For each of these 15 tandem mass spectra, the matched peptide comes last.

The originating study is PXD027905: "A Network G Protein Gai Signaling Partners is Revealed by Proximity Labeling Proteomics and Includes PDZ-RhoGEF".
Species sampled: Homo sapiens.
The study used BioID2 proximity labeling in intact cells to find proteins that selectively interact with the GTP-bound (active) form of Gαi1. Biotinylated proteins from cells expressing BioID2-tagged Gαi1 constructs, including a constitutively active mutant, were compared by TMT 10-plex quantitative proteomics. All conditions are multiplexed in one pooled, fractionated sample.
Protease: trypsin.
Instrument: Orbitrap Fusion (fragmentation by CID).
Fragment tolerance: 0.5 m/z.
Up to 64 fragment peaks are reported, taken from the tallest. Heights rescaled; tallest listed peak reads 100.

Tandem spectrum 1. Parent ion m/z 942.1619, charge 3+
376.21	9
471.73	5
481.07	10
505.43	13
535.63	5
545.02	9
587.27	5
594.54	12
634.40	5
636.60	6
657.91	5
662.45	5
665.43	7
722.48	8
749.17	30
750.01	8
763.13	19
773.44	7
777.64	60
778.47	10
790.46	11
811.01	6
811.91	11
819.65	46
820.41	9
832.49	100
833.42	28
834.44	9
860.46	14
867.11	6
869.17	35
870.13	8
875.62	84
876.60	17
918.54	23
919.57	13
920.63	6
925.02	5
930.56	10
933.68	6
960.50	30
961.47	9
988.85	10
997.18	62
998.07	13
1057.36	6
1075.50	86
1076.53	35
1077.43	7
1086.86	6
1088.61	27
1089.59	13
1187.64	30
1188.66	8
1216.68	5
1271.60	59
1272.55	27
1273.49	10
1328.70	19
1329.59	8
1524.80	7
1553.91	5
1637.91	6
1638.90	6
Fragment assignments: 376.21 = y1 | 505.43 = y2 | 634.40 = y3 | 832.49 = y5 | 960.50 = y6 | 481.07 = y6++ | 1088.61 = y7 | 545.02 = y7++ | 1187.64 = y8 | 594.54 = y8++ | 749.17 = y11++ | 1553.91 = y12 | 777.64 = y12++ | 875.62 = y14++ | 773.44 = b5 | 860.46 = b6 | 1075.50 = b8 | 1271.60 = b10 | 1328.70 = b11 | 1524.80 = b13 | 763.13 = b13++ | 1637.91 = b14 | 819.65 = b14++ | 869.17 = b15++ | 997.18 = b17++ | 930.56 = y15-H2O++ or b7-NH3 | 833.42 = y5 isotope | 961.47 = y6 isotope | 1076.53 = b8 isotope | 1089.59 = y7 isotope | 1188.66 = y8 isotope | 1272.55 = b10 isotope | 1329.59 = b11 isotope | 1638.90 = b14 isotope
Assignment: [+229.1629]-GNDQESSQPVGPVIVQQPTEEK[+229.1629] 99%
PTMs: a TMT 6/10/11-plex tag on the N-terminus and a TMT 6/10/11-plex tag on K22
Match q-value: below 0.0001

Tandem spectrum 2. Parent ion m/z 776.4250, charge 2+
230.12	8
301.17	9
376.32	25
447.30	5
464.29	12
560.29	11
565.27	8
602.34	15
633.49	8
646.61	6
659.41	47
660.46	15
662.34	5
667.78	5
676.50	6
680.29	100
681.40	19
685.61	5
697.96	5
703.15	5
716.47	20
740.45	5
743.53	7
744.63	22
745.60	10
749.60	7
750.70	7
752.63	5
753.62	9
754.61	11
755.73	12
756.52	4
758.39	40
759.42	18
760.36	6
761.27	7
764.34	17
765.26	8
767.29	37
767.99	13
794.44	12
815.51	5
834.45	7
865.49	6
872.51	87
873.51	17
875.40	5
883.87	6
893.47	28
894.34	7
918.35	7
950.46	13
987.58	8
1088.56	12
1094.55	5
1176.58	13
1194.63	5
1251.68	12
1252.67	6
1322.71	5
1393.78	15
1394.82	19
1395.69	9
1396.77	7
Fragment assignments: 376.32 = y1 | 602.34 = y3 | 659.41 = y4 | 758.39 = y5 | 815.51 = y6 | 872.51 = y7 | 987.58 = y8 | 1088.56 = y9 | 1251.68 = y10 | 301.17 = b1 | 464.29 = b2 | 565.27 = b3 | 680.29 = b4 | 794.44 = b6 | 893.47 = b7 | 950.46 = b8 | 1176.58 = b10 | 740.45 = y5-H2O | 662.34 = b4-H2O | 875.40 = b7-H2O | 865.49 = a7 | 767.29 = precursor-H2O++ | 660.46 = y4 isotope | 681.40 = b4 isotope | 759.42 = y5 isotope | 873.51 = y7 isotope | 894.34 = b7 isotope | 1252.67 = y10 isotope
Assignment: [+229.1629]-AYTDGGVGPEK[+229.1629] 99%
PTMs: a TMT 6/10/11-plex tag on the N-terminus and a TMT 6/10/11-plex tag on K11
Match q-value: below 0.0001

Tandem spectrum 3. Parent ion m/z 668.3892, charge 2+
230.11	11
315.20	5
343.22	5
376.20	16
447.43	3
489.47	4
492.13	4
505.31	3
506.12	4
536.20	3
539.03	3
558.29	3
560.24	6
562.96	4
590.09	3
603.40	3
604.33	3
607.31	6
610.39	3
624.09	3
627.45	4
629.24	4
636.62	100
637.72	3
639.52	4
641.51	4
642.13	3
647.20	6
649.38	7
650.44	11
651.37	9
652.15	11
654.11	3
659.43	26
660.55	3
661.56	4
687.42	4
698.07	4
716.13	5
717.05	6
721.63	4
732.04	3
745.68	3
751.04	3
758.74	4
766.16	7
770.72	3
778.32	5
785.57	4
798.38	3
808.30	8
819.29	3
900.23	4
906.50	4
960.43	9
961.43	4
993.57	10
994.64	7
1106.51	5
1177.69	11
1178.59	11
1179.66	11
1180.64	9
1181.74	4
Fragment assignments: 376.20 = y1 | 649.38 = y3 | 778.32 = y4 | 906.50 = y5 | 993.57 = y6 | 343.22 = b1 | 558.29 = b3 | 687.42 = b4 | 960.43 = b6 | 315.20 = a1 | 659.43 = precursor-H2O++ | 961.43 = b6 isotope | 994.64 = y6 isotope
Assignment: [+229.1629]-LSQEC[+57.0215]LK[+229.1629] 99%
PTMs: a TMT 6/10/11-plex tag on the N-terminus, carbamidomethylation on C5 and a TMT 6/10/11-plex tag on K7
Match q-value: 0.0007

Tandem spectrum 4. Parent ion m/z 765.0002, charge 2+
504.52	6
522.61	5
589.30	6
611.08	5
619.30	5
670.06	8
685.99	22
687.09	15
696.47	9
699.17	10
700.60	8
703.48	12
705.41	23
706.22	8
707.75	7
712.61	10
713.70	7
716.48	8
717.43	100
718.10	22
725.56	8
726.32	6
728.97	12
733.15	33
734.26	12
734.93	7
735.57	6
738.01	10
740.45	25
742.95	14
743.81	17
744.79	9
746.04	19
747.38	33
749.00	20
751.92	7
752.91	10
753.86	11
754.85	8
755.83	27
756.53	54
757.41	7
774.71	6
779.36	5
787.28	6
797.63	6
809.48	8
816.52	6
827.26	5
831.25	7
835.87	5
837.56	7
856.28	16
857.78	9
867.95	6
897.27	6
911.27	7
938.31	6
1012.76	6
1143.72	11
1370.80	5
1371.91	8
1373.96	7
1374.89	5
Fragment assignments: 703.48 = y4 | 816.52 = y5 | 1143.72 = y8 | 1012.76 = y7-H2O | 696.47 = b4-NH3 | 809.48 = b5-NH3 | 755.83 = precursor-H2O++
Assignment: [+229.1629]-RLTLLAQQK[+229.1629] 95%
PTMs: a TMT 6/10/11-plex tag on the N-terminus and a TMT 6/10/11-plex tag on K9
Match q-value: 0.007

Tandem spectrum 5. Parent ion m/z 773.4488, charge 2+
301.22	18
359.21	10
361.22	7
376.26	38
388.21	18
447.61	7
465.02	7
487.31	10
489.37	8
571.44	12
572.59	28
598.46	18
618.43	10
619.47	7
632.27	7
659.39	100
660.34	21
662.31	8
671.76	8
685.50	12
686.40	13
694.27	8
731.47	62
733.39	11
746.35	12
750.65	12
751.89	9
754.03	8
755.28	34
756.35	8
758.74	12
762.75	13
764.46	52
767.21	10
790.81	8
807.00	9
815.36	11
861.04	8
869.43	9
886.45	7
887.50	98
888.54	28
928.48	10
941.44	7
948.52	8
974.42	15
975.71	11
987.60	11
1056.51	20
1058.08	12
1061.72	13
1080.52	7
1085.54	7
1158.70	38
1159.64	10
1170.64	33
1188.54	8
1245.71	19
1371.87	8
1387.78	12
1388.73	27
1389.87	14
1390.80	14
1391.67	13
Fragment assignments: 376.26 = y1 | 659.39 = y4 | 948.52 = y7 | 1061.72 = y8 | 1158.70 = y9 | 1245.71 = y10 | 301.22 = b1 | 388.21 = b2 | 598.46 = b4 | 685.50 = b5 | 887.50 = b7 | 974.42 = b8 | 1170.64 = b10 | 359.21 = y1-NH3 | 869.43 = b7-H2O | 764.46 = precursor-H2O++ | 660.34 = y4 isotope | 888.54 = b7 isotope | 1159.64 = y9 isotope
Assignment: [+229.1629]-ASPLSSDSPVK[+229.1629] 99%
PTMs: a TMT 6/10/11-plex tag on the N-terminus and a TMT 6/10/11-plex tag on K11
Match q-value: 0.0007

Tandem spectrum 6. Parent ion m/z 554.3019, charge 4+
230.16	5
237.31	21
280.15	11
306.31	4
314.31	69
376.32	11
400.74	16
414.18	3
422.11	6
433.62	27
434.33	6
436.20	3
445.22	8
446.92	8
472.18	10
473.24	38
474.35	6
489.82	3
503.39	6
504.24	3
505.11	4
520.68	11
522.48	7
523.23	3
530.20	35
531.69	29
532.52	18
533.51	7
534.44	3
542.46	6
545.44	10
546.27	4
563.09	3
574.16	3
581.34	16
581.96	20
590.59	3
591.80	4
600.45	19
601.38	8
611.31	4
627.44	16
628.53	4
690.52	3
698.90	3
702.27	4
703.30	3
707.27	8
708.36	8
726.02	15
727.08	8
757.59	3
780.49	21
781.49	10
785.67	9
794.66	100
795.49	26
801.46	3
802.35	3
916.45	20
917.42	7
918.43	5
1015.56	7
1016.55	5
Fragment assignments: 376.32 = y1 | 473.24 = y2 | 237.31 = y2++ | 627.44 = y4 | 314.31 = y4++ | 503.39 = y8++ | 531.69 = y9++ | 600.45 = y10++ | 400.74 = y10+++ | 433.62 = y11+++ | 472.18 = y12+++ | 445.22 = b2 | 542.46 = b3 | 702.27 = b4 | 801.46 = b5 | 916.45 = b6 | 1015.56 = b7 | 690.52 = b11++ | 726.02 = b12++ | 794.66 = b13++ | 581.34 = b15+++ | 530.20 = b13+++ or y3 | 474.35 = y2 isotope | 628.53 = y4 isotope | 917.42 = b6 isotope | 1016.55 = b7 isotope
Assignment: [+229.1629]-SQPC[+57.0215]VDVHGLGAHPGPK[+229.1629] 99%
PTMs: a TMT 6/10/11-plex tag on the N-terminus, carbamidomethylation on C4 and a TMT 6/10/11-plex tag on K17
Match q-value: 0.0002

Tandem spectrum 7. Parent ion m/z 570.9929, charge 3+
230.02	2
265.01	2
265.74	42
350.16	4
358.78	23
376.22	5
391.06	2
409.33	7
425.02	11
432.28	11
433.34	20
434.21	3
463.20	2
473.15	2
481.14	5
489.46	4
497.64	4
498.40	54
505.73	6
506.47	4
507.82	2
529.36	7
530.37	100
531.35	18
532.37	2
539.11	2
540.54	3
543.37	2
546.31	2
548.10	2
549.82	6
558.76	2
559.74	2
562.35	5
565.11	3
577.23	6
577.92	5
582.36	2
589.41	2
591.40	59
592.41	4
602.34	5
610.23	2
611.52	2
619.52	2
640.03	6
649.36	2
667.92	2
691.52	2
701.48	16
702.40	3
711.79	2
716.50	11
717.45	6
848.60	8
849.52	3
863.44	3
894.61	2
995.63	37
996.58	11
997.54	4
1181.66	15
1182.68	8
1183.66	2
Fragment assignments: 376.22 = y1 | 433.34 = y2 | 530.37 = y3 | 265.74 = y3++ | 716.50 = y4 | 358.78 = y4++ | 863.44 = y5 | 432.28 = y5++ | 505.73 = y6++ | 602.34 = b4 | 701.48 = b5 | 848.60 = b6 | 425.02 = b6++ | 995.63 = b7 | 498.40 = b7++ | 1181.66 = b8 | 640.03 = b9++ | 489.46 = b7-H2O++ | 434.21 = y2 isotope | 702.40 = b5 isotope | 717.45 = y4 isotope | 849.52 = b6 isotope | 996.58 = b7 isotope | 1182.68 = b8 isotope
Assignment: [+229.1629]-SLTAVFM[+15.9949]WPGK[+229.1629] 99%
PTMs: a TMT 6/10/11-plex tag on the N-terminus, oxidation on M7 and a TMT 6/10/11-plex tag on K11
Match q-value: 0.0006

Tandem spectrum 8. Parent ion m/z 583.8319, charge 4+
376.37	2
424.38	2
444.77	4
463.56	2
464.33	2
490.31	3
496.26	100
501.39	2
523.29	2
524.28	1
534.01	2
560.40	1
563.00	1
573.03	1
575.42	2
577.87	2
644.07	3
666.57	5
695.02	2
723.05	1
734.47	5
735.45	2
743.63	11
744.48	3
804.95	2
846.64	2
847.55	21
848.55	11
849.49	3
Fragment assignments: 666.57 = y11++ | 444.77 = y11+++ | 743.63 = y13++ | 496.26 = y13+++ | 734.47 = b4 | 847.55 = b5 | 735.45 = b4 isotope | 848.55 = b5 isotope
Assignment: [+229.1629]-IDYLLPGPGPAHSPQPSK[+229.1629] 90%
PTMs: a TMT 6/10/11-plex tag on the N-terminus and a TMT 6/10/11-plex tag on K18
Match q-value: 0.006

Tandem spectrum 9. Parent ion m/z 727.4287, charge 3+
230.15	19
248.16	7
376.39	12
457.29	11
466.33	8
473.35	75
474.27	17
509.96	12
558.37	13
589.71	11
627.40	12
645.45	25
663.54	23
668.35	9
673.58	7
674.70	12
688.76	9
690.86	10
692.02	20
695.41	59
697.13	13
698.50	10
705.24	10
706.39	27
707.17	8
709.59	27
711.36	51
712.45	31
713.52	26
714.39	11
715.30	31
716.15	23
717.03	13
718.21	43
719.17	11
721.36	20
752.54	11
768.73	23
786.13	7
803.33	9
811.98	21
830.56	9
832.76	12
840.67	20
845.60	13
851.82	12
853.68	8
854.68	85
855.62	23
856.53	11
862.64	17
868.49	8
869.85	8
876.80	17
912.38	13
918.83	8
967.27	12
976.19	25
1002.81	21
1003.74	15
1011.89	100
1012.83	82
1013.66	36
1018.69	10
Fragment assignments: 376.39 = y1 | 473.35 = y2 | 830.56 = y3 | 466.33 = y4++ | 1018.69 = y5 | 509.96 = y5++ | 663.54 = y7++ | 768.73 = y9++ | 811.98 = y10++ | 862.64 = y11++ | 457.29 = b3 | 558.37 = b4 | 645.45 = b5 | 1002.81 = b8 | 854.68 = b12++ | 853.68 = y11-H2O++ | 627.40 = b5-H2O | 474.27 = y2 isotope | 1003.74 = b8 isotope
Assignment: [+229.1629]-GGLTSPIFC[+57.0215]STK[+229.1629]PK[+229.1629] 99%
PTMs: a TMT 6/10/11-plex tag on the N-terminus, carbamidomethylation on C9, a TMT 6/10/11-plex tag on K12 and a TMT 6/10/11-plex tag on K14
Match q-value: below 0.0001

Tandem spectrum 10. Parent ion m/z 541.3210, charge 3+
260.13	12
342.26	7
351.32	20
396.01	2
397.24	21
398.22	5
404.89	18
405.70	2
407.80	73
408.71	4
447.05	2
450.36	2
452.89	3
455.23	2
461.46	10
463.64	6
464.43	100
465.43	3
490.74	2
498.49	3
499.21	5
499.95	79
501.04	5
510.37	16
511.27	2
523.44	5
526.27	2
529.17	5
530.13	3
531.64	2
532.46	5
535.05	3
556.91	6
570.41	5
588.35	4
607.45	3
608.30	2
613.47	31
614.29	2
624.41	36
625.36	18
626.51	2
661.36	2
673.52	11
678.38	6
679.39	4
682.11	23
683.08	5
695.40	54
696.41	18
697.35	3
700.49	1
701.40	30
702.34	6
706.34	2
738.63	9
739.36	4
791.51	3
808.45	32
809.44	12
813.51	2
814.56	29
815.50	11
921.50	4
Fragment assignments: 260.13 = y2 | 397.24 = y3 | 510.37 = y4 | 624.41 = y5 | 695.40 = y6 | 808.45 = y7 | 404.89 = y7++ | 921.50 = y8 | 461.46 = y8++ | 588.35 = b4 | 701.40 = b5 | 351.32 = b5++ | 814.56 = b6 | 407.80 = b6++ | 464.43 = b7++ | 499.95 = b8++ | 556.91 = b9++ | 613.47 = b10++ | 682.11 = b11++ | 738.63 = b12++ | 678.38 = y6-NH3 | 570.41 = b4-H2O | 398.22 = y3 isotope | 511.27 = y4 isotope | 625.36 = y5 isotope | 696.41 = y6 isotope | 702.34 = b5 isotope | 809.44 = y7 isotope | 815.50 = b6 isotope
Assignment: [+229.1629]-SPSSLLIANLHLQ 99%
PTMs: a TMT 6/10/11-plex tag on the N-terminus
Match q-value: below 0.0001

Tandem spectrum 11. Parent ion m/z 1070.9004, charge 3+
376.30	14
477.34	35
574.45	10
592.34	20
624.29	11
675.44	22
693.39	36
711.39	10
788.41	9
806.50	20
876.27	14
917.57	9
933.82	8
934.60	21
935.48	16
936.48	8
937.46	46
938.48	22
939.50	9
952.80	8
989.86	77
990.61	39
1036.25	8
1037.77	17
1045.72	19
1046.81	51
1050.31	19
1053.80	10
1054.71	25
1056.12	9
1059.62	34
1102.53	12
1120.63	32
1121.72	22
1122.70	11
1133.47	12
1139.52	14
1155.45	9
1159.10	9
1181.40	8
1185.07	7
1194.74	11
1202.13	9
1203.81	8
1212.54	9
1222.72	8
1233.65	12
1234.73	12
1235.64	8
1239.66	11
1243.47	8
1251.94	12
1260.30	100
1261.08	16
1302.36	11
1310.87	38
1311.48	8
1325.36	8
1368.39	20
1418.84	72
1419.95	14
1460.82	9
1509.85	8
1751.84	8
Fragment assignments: 376.30 = y1 | 477.34 = y2 | 592.34 = y3 | 693.39 = y4 | 806.50 = y5 | 934.60 = y6 | 1120.63 = y7 | 1233.65 = y8 | 1460.82 = y10 | 1202.13 = y19++ | 624.29 = b3 | 711.39 = b4 | 937.46 = b6 | 1509.85 = b12 | 876.27 = b14++ | 989.86 = b16++ | 1139.52 = b18++ | 574.45 = y3-H2O | 675.44 = y4-H2O | 788.41 = y5-H2O | 917.57 = y6-NH3 | 1102.53 = y7-H2O | 935.48 = y6 isotope | 938.48 = b6 isotope | 1121.72 = y7 isotope | 1234.73 = y8 isotope
Assignment: [+229.1629]-C[+57.0215]SFSPEPGFSLAQLNLIWQLTDTK[+229.1629] 99%
PTMs: a TMT 6/10/11-plex tag on the N-terminus, carbamidomethylation on C1 and a TMT 6/10/11-plex tag on K24
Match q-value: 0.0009

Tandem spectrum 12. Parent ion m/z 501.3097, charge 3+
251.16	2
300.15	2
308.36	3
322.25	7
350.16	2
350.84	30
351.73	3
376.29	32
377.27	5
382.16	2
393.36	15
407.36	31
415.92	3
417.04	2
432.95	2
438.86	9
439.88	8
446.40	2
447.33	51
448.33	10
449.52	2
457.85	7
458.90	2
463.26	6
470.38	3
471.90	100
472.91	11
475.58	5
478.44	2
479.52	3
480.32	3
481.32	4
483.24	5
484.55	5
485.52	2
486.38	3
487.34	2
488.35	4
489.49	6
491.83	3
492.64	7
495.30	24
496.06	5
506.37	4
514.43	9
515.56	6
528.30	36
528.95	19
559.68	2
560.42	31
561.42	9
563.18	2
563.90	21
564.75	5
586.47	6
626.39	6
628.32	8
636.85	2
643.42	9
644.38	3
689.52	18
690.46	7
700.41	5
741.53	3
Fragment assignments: 376.29 = y1 | 447.33 = y2 | 560.42 = y3 | 689.52 = y4 | 506.37 = b2 | 643.42 = b3 | 700.41 = b4 | 350.84 = b4++ | 407.36 = b5++ | 471.90 = b6++ | 528.30 = b7++ | 563.90 = b8++ | 488.35 = b2-H2O | 495.30 = precursor-H2O+++ | 377.27 = y1 isotope | 448.33 = y2 isotope | 561.42 = y3 isotope | 644.38 = b3 isotope | 690.46 = y4 isotope
Assignment: [+229.1629]-LYHGLELAK[+229.1629] 99%
PTMs: a TMT 6/10/11-plex tag on the N-terminus and a TMT 6/10/11-plex tag on K9
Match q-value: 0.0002

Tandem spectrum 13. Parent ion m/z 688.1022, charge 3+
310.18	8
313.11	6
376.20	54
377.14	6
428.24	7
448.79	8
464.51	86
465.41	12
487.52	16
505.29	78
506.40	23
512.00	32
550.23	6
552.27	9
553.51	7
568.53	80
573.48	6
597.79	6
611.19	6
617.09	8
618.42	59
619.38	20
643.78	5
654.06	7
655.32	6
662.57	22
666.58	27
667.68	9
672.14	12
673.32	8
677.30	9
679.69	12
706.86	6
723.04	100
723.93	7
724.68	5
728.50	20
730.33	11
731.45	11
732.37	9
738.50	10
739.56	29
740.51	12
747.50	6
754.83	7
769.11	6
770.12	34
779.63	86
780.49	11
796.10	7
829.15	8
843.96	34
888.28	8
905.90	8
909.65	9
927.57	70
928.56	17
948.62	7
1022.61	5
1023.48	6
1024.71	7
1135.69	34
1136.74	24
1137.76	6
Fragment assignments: 376.20 = y1 | 505.29 = y2 | 618.42 = y3 | 731.45 = y4 | 927.57 = y6 | 464.51 = y6++ | 662.57 = y10++ | 428.24 = b2 | 739.56 = b5 | 1022.61 = b8 | 512.00 = b8++ | 1135.69 = b9 | 568.53 = b9++ | 617.09 = b10++ | 666.58 = b11++ | 723.04 = b12++ | 779.63 = b13++ | 843.96 = b14++ | 909.65 = y6-H2O | 377.14 = y1 isotope | 506.40 = y2 isotope | 619.38 = y3 isotope | 740.51 = b5 isotope | 928.56 = y6 isotope | 1136.74 = b9 isotope
Assignment: [+229.1629]-VVPTLPEGLPVLLEK[+229.1629] 99%
PTMs: a TMT 6/10/11-plex tag on the N-terminus and a TMT 6/10/11-plex tag on K15
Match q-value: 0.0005

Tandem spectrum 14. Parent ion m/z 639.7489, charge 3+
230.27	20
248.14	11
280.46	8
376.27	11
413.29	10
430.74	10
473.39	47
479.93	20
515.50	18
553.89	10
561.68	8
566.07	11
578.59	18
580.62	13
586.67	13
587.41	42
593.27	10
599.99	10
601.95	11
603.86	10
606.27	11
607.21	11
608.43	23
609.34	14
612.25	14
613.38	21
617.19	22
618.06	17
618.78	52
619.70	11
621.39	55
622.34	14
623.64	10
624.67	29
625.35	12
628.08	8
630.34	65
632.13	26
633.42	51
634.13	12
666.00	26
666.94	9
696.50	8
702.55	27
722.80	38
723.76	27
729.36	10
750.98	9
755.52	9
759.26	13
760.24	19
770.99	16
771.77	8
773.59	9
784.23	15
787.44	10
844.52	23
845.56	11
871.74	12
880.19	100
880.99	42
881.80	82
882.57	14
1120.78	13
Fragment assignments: 376.27 = y1 | 473.39 = y2 | 479.93 = y5++ | 515.50 = y6++ | 608.43 = y8++ | 666.00 = y9++ | 587.41 = b1 | 702.55 = b2 | 722.80 = b8++ | 634.13 = precursor-H2O+++
Assignment: [+229.1629]-K[+229.1629]DSVAAGK[+229.1629]PK[+229.1629] 98%
PTMs: a TMT 6/10/11-plex tag on the N-terminus, a TMT 6/10/11-plex tag on K1, a TMT 6/10/11-plex tag on K8 and a TMT 6/10/11-plex tag on K10
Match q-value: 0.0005

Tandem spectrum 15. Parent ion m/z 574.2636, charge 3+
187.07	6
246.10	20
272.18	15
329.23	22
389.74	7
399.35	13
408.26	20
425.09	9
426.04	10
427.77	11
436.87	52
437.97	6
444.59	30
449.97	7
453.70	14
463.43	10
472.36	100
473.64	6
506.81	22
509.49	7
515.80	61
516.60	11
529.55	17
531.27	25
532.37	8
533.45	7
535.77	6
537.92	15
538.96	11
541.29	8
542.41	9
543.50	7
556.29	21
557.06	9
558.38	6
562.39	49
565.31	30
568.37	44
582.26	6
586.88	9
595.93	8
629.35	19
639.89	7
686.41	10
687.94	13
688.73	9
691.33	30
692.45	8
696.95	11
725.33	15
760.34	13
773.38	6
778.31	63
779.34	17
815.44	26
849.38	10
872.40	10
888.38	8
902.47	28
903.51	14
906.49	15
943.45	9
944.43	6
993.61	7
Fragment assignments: 272.18 = y2 | 329.23 = y3 | 531.27 = y5 | 691.33 = y6 | 778.31 = y7 | 389.74 = y7++ | 849.38 = y8 | 425.09 = y8++ | 906.49 = y9 | 453.70 = y9++ | 582.26 = y12++ | 558.38 = b4 | 629.35 = b5 | 686.41 = b6 | 815.44 = b7 | 872.40 = b8 | 436.87 = b8++ | 943.45 = b9 | 472.36 = b9++ | 515.80 = b10++ | 595.93 = b11++ | 696.95 = b13++ | 725.33 = b14++ | 760.34 = y7-H2O | 888.38 = y9-H2O | 537.92 = y11-H2O++ | 427.77 = b8-H2O++ | 463.43 = b9-H2O++ | 506.81 = b10-H2O++ | 586.88 = b11-H2O++ | 687.94 = b13-H2O++ | 568.37 = precursor-H2O+++ | 532.37 = y5 isotope | 692.45 = y6 isotope | 779.34 = y7 isotope | 944.43 = b9 isotope
Assignment: [+229.1629]-SPSGAGEGASC[+57.0215]SDGPR 99%
PTMs: a TMT 6/10/11-plex tag on the N-terminus and carbamidomethylation on C11
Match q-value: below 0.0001